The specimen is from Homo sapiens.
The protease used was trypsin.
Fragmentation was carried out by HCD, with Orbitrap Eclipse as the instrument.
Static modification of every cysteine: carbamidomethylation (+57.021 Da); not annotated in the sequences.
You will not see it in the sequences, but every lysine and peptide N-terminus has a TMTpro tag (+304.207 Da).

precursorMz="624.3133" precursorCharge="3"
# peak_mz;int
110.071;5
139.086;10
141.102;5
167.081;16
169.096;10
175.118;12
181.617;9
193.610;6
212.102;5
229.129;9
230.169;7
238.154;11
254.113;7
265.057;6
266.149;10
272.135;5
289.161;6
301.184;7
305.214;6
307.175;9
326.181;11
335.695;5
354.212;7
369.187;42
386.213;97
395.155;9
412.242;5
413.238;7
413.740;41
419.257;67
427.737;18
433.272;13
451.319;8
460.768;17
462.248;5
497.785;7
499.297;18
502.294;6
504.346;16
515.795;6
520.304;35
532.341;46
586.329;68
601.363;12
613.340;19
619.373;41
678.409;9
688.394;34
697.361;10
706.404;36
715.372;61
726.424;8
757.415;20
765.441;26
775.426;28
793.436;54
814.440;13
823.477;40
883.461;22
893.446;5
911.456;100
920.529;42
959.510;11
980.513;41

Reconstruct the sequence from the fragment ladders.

Given a precursor m/z of 624.3133 and a charge of 3+, the neutral mass equals 1869.918 Da.

y series, reading in from the C-terminus, initial value water plus a proton (19.018):
y1 175.118: +156.100 = R
y? 289.161: +114.043 = possibly N, or G + G
y? 386.213: +97.052 = P
y? 499.297: +113.084 = L/I
y? 586.329: +87.032 = S
y? 715.372: +129.043 = E
y? 814.440: +99.068 = V
From the last y ion to the intact peptide (MH+): 1056.49 = residues not identified by this step

b series read N-terminus first; origin at a proton (1.007):
b1 419.257: +418.250 = N with the terminal +304.21
b2 532.341: +113.084 = L/I
b3 619.373: +87.032 = S
b4 706.404: +87.031 = S
b5 793.436: +87.032 = S

Across the two ladders, b 793.436 to the complement of y 814.440: 264.06 = residues not identified by this step

Together the steps give NLSSS<264.06>VESLP<114.043>R, with each open stretch written as its mass. Leu and Ile weigh the same, so both are written L.

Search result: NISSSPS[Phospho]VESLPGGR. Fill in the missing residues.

PS[Phospho] weighs 264.051, for the gap of 264.06.
GG weighs 114.043, for the gap of 114.043.
Total: 1869.916 Da calculated, 1869.918 Da from the precursor.

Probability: 0.99
Assigned peaks:
175.118	y1
289.161	y3
386.213	y4
193.610	y4^2+
499.297	y5
586.329	y6
715.372	y7
814.440	y8
419.257	b1
532.341	b2
619.373	b3
706.404	b4
793.436	b5
272.135	y3-NH3
369.187	y4-NH3
697.361	y7-H2O
883.461	y9-H3PO4
980.513	y10-H3PO4
601.363	b3-H2O
688.394	b4-H2O
775.426	b5-H2O
959.510	b7-H3PO4
504.346	a2
678.409	a4
765.441	a5
212.102	int PGG
265.057	int PS[Phospho]
305.214	tag ion